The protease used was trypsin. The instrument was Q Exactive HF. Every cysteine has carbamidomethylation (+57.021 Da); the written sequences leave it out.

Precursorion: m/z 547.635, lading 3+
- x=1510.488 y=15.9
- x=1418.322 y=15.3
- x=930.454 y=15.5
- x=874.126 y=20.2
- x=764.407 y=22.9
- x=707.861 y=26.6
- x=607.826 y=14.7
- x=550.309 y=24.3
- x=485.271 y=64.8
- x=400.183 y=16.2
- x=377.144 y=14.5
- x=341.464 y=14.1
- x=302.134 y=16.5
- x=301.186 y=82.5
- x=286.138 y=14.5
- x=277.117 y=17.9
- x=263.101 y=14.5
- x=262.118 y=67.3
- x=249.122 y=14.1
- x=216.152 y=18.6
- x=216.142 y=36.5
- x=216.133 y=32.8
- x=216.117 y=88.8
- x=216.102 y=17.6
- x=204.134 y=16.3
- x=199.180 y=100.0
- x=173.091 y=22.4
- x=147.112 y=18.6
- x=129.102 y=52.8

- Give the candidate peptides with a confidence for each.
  {"ILAEDPEKFIPSPGK": "very strong"}

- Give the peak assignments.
  y1-H2O (129.102), y1 (147.112), a2 (199.180), y2 (204.134), y3 (301.186), y5 (485.271), y10++ (550.309), y11++ (607.826), y13++ (707.861), y14++ (764.407)

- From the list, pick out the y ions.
  y1, y2, y3, y5, y10, y11, y13 and y14.

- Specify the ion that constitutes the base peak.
  That peak, m/z 199.180, is a2: the first 2 residues (IL), charge 1+, minus CO.